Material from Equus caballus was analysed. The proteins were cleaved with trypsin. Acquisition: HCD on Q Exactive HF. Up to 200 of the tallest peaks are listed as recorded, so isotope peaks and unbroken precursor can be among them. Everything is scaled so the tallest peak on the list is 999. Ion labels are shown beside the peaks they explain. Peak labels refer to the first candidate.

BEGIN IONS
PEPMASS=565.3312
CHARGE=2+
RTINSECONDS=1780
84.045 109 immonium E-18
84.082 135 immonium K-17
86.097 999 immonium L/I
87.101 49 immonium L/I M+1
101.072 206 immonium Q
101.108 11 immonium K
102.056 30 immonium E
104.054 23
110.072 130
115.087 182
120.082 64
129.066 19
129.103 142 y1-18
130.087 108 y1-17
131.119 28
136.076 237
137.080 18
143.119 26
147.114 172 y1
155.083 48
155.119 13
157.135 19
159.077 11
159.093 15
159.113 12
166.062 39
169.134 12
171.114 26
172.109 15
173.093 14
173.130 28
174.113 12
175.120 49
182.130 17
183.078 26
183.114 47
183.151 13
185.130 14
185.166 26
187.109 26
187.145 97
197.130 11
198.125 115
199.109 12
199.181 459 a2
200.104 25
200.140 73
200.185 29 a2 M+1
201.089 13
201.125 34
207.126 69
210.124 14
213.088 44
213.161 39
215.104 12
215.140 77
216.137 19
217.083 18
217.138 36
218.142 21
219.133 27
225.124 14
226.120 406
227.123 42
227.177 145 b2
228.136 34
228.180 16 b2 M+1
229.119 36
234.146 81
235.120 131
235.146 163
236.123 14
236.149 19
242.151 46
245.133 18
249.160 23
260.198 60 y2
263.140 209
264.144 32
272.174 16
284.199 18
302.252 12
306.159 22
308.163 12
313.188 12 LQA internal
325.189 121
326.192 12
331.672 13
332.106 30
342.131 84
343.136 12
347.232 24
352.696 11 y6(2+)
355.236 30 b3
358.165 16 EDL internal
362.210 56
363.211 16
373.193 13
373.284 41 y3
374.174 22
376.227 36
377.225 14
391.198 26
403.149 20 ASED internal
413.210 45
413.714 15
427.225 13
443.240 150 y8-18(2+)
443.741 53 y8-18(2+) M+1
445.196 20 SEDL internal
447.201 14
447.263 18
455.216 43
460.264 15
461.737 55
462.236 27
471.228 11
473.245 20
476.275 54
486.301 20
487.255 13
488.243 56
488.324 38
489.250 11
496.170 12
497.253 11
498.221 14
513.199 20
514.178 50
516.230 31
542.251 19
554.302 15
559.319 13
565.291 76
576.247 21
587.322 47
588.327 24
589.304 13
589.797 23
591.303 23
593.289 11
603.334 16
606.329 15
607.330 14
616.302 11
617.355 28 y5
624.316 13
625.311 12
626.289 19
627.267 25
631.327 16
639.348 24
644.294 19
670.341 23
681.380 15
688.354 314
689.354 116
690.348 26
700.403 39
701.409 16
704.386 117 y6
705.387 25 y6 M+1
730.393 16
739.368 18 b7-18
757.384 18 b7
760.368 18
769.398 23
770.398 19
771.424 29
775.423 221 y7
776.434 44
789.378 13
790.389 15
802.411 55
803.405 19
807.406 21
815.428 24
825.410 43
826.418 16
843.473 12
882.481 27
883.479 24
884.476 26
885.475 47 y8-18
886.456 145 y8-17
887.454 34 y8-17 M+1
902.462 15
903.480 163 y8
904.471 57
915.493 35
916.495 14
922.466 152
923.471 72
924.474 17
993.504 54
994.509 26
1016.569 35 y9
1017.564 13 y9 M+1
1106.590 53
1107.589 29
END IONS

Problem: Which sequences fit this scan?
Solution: LLQASEDLLK
Match confidence: secure

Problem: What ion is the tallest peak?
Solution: The peak at m/z 86.097 is assigned to immonium L/I, which represents the immonium ion of leucine or isoleucine.